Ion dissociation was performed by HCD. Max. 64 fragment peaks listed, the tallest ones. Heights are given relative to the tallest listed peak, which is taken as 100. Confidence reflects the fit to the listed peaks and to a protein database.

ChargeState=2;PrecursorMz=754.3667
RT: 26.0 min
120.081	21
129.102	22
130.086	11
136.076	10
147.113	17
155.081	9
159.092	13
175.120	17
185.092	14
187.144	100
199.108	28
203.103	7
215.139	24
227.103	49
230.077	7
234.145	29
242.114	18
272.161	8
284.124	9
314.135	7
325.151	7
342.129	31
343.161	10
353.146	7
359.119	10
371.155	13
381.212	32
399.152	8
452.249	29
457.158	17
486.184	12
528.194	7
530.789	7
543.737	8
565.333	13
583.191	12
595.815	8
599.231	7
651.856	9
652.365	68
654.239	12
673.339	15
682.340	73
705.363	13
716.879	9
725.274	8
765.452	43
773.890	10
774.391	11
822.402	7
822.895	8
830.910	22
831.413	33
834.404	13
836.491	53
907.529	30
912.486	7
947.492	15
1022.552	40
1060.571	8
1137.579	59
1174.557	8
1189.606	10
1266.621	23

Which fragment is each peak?
120.08	immonium F
129.10	y1-H2O
130.09	y1-NH3
147.11	y1
155.08	internal-GP
199.11	internal-PE-CO
227.10	internal-PE
234.15	y2
242.11	b3
272.16	internal-AIS
284.12	internal-GPE
342.13	internal-PED
343.16	a4
353.15	b4-H2O
371.16	b4
381.21	y3
399.15	internal-GPED
452.25	y4
457.16	internal-PEDD
486.18	b5
528.19	internal-PEDDA
565.33	y5
599.23	internal-PEDDAA
652.37	y6
654.24	b7-H2O
673.34	y13-H2O 2+
682.34	y13 2+
725.27	b8-H2O
765.45	y7
836.49	y8
907.53	y9
1022.55	y10
1137.58	y11
1266.62	y12

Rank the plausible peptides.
{"SGPEDDAAISLAFSK": 0.99}

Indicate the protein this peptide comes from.
DNA topoisomerase 2-alpha (TOP2A, P11388), residues 641 to 655.

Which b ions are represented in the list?
b3, b4 and b5.

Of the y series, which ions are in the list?
y1, y2, y3, y4, y5, y6, y7, y8, y9, y10, y11, y12 and y13.

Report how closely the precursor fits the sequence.
Theoretical m/z = 754.3674, thus error = -0.9 ppm.